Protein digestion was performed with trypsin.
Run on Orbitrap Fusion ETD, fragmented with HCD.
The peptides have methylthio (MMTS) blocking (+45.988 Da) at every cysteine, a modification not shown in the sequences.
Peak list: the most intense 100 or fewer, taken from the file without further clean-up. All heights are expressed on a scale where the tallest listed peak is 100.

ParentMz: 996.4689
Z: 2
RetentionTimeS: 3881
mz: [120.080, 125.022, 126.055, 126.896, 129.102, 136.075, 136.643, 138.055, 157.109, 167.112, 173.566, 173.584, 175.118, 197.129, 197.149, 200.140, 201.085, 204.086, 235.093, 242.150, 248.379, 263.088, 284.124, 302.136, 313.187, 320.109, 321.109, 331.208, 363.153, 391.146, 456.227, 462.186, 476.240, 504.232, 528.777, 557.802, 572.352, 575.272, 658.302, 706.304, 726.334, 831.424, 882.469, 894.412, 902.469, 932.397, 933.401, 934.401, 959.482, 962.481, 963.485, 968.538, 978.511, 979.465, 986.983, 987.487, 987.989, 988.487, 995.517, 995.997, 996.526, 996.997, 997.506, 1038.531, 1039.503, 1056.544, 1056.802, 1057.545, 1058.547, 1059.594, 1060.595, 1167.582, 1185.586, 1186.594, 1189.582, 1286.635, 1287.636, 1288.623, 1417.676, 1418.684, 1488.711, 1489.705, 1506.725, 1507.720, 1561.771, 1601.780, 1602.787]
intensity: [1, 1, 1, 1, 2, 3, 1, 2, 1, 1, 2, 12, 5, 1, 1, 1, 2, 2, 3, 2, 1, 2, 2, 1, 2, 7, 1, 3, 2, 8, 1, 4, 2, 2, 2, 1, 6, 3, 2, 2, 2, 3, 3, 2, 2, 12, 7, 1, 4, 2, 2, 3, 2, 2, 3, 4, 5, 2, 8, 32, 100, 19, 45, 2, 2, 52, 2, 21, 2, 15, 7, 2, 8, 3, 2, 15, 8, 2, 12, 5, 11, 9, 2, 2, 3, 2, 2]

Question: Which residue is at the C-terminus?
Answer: That is arginine (R).

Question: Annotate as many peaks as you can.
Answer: y1 175.118, y3 331.208, y5 572.352, y8 831.424, y9 902.469, y10 959.482, y11 1056.544, y11++ 528.777, y12 1185.586, y13 1286.635, y14 1417.676, y15 1488.711, y16 1601.780, b2 263.088, b3 320.109, b4 391.146, b5 504.232, b6 575.272, b7 706.304, y1-H2O 157.109, y11-H2O 1038.531, y11-NH3 1039.503, y12-H2O 1167.582, a2 235.093, a4 363.153, int LQ 242.150, int EPG 284.124, int GAIA 313.187, b3 iso1 321.109, y11 iso1 1057.545, y11 iso2 1058.547, y12 iso1 1186.594, y13 iso1 1287.636, y14 iso1 1418.684, y15 iso1 1489.705, y16 iso1 1602.787

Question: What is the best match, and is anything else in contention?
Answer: CIGAIAMTEPGAGSDLQGVR - confident, 99%

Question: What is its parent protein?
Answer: Long-chain specific acyl-CoA dehydrogenase, mitochondrial (Acadl, P51174), residues 166 to 185.

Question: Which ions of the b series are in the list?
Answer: b2, b3, b4, b5, b6 and b7.

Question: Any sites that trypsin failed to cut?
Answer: No.

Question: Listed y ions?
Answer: y1, y3, y5, y8, y9, y10, y11, y12, y13, y14, y15 and y16.